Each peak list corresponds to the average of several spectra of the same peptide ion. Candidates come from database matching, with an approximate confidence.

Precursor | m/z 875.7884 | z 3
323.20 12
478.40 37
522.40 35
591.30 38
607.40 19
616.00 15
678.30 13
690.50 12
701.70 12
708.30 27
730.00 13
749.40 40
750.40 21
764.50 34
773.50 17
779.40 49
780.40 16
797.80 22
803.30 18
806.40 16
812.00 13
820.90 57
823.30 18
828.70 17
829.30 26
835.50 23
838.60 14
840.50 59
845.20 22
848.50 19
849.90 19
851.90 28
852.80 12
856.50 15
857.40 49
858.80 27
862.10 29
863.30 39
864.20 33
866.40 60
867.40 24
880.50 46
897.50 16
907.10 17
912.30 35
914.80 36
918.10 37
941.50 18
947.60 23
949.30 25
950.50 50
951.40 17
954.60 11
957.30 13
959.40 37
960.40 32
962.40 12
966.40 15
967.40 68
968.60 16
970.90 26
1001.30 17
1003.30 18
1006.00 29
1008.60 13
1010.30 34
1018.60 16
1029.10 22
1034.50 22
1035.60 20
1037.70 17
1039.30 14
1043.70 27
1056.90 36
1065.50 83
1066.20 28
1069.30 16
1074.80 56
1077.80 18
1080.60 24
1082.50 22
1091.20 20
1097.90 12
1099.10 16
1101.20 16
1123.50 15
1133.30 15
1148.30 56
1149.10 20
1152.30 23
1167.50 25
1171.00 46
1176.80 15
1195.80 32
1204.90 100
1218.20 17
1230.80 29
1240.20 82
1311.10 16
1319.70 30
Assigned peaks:
  478.40 y4
  616.00 b13^2
  708.30 y6
  730.00 b15^2
  764.50 b16-18^2
  773.50 b16^2
  779.40 y7
  780.40 y7 iso1
  820.90 b17-18^2
  866.40 y8
  867.40 y8 iso1
  880.50 b18^2
  959.40 b10 or b20^2
  967.40 y9
  968.60 y9 iso1
  1010.30 b21^2
  1043.70 y21^2
  1065.50 b22-18^2
  1074.80 b22^2
  1080.60 y10
  1148.30 b23^2
  1167.50 y11
  1195.80 b24-18^2
  1204.90 b24^2
  1240.20 b25^2
Suggested sequence: EPSLLSSSSASIADLSITSATEFLAK - 90%
Mods: none
Explained intensity: 38%
Organism: Schizosaccharomyces pombe
Order taken from the database: E1-L5, S6-A13, D14-L15

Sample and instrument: The analysed material came from Schizosaccharomyces pombe. Note that fragmentation was by CID. Fragment tolerance: 0.5 m/z.